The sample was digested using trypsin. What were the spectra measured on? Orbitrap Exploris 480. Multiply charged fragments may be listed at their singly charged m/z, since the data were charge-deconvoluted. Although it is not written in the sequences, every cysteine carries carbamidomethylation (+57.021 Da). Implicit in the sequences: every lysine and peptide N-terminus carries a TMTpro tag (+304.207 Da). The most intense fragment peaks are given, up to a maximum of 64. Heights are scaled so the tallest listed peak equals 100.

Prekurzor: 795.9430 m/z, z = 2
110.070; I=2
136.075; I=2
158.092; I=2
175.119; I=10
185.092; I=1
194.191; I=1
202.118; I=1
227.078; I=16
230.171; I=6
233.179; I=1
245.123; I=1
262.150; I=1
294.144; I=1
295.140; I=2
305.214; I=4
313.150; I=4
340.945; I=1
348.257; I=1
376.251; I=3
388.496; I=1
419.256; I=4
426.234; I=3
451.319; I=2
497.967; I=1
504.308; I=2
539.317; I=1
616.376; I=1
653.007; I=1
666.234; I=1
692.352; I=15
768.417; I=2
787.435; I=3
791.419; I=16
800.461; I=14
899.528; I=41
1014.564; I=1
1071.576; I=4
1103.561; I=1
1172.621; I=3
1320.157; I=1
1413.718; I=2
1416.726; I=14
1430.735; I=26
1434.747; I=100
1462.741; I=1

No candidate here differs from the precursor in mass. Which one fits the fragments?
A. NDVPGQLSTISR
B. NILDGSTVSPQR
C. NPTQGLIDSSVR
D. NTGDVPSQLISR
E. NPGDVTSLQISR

D
The counts of b and y ions that match are 5 for A, 3 for B, 3 for C, 12 for D and 6 for E.

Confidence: near certain
What each peak is: 158.092: y1-NH3, 175.119: y1, 245.123: y2-NH3, 262.150: y2, 295.140: PSQ-H2O internal, 305.214: tag ion, 313.150: PSQ internal, 419.256: b1, 426.234: PSQL internal, 539.317: PSQLI internal, 616.376: y5, 692.352: b4, 791.419: b5, 800.461: y7, 899.528: y8, 1014.564: y9, 1071.576: y10, 1103.561: b8, 1172.621: y11